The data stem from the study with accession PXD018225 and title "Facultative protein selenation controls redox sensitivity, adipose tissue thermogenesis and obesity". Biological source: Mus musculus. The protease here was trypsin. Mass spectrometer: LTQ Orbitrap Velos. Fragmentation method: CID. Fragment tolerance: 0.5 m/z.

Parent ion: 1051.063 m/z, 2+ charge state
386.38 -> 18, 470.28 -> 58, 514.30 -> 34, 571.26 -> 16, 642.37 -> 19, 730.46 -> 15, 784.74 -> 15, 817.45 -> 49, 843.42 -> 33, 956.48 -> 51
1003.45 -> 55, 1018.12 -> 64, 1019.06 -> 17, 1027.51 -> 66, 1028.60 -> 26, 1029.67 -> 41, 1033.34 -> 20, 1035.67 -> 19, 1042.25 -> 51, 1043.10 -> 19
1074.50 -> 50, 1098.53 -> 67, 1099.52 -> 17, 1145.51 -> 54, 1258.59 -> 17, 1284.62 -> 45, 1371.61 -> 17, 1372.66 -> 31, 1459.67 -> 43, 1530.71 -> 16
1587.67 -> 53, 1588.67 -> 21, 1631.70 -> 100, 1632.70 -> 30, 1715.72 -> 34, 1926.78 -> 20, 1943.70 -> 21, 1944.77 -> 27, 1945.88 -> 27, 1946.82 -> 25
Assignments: y(4) at 470.28, y(7) +SME at 817.45, y(8) +W at 1003.45, y(9) +A at 1074.50, y(10) +A at 1145.51, y(11) +L at 1258.59, y(12) +N at 1372.66, y(13) +S at 1459.67, y(14) +A at 1530.71, y(15) +G at 1587.67, y(16) +Q at 1715.72, b(2) +(tmt)-GV at 386.38, b(3) +Q at 514.30, b(4) +G at 571.26, b(5) +A at 642.37, b(7) +SN at 843.42, b(8) +L at 956.48, b(9) +A at 1027.51, b(10) +A at 1098.53, b(11) +W at 1284.62, b(12) +S at 1371.61, b(14) +ME at 1631.70, y(6) or y(13)++ at 730.46, precursor-H2O++ at 1042.25, b(9) isotope at 1028.60, b(10) isotope at 1099.52, y(15) isotope at 1588.67, b(14) isotope at 1632.70
Plausible peptides:
- (tmt)-GVQGASNLAAWSMEPVVR | 0.99
PTMs: a TMT 6/10/11-plex tag on the N-terminus
Theoretical neutral mass: 2100.0989 Da
Bonds covered: 12 of 17
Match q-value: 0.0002
Source protein: Perilipin-1 (Plin1, Q8CGN5)
Residues: 61-78
Organism: Mus musculus
Observed mass: 2100.111 Da